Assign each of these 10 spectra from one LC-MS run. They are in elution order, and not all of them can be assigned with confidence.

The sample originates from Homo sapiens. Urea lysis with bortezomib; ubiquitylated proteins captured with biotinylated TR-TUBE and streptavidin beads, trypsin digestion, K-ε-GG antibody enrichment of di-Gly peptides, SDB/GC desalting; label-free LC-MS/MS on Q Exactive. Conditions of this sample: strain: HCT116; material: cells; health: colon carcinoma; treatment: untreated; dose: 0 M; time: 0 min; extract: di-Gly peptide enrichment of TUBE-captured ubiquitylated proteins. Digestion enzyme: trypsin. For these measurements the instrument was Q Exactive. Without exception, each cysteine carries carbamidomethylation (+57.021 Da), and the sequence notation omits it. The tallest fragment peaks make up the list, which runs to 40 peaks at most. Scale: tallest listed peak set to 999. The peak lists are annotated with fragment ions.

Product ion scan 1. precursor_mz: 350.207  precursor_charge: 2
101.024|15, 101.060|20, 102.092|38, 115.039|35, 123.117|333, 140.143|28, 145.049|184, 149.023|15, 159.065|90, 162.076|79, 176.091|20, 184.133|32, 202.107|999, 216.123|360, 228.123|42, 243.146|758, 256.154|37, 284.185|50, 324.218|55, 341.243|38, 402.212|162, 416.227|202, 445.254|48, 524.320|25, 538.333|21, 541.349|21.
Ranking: unassigned

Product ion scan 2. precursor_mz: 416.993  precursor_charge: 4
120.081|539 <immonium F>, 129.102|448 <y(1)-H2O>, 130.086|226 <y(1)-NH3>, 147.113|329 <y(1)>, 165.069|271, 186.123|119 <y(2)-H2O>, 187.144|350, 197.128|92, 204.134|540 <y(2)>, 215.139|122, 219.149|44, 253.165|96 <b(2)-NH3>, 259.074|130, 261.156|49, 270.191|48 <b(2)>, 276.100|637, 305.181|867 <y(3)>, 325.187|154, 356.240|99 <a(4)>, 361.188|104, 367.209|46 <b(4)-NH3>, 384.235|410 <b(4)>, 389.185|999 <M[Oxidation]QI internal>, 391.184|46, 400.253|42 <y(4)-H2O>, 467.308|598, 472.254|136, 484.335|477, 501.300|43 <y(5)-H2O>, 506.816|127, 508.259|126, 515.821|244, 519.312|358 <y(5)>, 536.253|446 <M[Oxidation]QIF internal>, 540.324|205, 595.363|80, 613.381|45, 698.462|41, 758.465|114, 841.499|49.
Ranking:
#1 LRGGM[Oxidation]QIFVKTLTGK [0.90]

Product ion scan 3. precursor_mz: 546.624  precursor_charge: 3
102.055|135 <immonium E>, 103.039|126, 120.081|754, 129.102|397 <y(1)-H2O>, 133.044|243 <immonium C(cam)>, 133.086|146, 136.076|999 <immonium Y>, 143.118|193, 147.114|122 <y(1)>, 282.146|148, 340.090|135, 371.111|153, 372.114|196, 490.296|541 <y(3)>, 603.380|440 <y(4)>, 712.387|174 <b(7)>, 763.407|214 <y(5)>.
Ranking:
#1 VPTTLAEYCIK[GG]TK [0.90]

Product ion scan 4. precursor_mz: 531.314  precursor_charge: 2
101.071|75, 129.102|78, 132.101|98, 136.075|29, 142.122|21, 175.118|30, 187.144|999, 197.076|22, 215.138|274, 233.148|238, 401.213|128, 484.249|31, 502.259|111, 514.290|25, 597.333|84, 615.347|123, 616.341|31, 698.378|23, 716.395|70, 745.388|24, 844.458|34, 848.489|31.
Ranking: no reliable match

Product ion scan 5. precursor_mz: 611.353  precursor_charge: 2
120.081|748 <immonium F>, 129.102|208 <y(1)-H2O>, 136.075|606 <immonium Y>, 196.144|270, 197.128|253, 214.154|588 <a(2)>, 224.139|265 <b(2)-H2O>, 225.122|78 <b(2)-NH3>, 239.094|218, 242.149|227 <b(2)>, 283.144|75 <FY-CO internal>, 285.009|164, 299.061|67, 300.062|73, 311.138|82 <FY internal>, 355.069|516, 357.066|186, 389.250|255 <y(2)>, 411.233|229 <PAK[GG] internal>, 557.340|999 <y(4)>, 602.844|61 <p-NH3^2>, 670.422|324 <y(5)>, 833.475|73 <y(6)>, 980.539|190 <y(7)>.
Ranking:
#1 QLFYLPAK[GG]K [0.98]

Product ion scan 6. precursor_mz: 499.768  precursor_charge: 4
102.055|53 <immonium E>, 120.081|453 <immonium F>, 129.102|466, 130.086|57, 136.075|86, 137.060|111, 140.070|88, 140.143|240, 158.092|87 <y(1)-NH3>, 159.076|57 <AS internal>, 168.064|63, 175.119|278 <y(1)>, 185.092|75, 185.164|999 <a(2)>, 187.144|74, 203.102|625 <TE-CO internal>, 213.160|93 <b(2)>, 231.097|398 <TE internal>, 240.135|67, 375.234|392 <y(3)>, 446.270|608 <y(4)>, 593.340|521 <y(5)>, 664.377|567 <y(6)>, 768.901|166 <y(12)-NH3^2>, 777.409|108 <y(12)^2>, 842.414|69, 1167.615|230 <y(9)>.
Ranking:
#1 VITEEEKNFK[GG]AFASLR [0.80]
#2 VITEEEK[GG]NFKAFASLR [0.15]
Positional isomers that this scan does not fully resolve.

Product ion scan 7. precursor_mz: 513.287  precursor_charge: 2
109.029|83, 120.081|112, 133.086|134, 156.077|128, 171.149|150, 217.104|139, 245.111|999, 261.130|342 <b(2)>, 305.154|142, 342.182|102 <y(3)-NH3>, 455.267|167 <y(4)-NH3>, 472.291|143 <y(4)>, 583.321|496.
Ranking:
#1 M[Oxidation]LRHLPSR [0.55]
#2 other [0.45]

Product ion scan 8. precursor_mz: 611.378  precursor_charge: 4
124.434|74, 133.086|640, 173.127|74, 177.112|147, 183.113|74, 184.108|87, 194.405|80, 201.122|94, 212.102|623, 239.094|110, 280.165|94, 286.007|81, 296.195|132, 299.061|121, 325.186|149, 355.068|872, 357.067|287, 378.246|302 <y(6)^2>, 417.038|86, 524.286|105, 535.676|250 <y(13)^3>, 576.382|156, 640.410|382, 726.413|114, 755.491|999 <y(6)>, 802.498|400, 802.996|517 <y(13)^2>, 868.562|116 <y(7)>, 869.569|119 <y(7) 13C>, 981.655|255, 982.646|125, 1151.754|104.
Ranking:
#1 VPLAESKLLPAK[GG]RGLLEKPLR [0.50]
#2 VPLAESK[GG]LLPAKRGLLEKPLR [0.10]
#3 other [0.40]
Positional isomers that this scan does not fully resolve.

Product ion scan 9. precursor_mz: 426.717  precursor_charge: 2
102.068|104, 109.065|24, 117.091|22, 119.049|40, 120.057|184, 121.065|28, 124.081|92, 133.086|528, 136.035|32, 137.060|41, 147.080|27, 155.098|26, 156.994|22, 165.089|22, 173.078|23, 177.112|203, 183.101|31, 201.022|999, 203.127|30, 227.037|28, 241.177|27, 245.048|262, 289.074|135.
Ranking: no reliable match

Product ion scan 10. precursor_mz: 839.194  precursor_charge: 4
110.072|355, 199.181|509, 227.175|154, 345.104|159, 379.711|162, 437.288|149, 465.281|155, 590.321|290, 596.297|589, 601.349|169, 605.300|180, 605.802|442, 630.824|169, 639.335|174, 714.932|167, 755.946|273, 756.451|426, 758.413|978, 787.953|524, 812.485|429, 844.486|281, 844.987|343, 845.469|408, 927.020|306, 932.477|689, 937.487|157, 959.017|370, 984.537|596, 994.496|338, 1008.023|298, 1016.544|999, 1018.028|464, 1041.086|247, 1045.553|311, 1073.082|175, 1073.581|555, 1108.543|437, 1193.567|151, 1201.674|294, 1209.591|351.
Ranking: no reliable match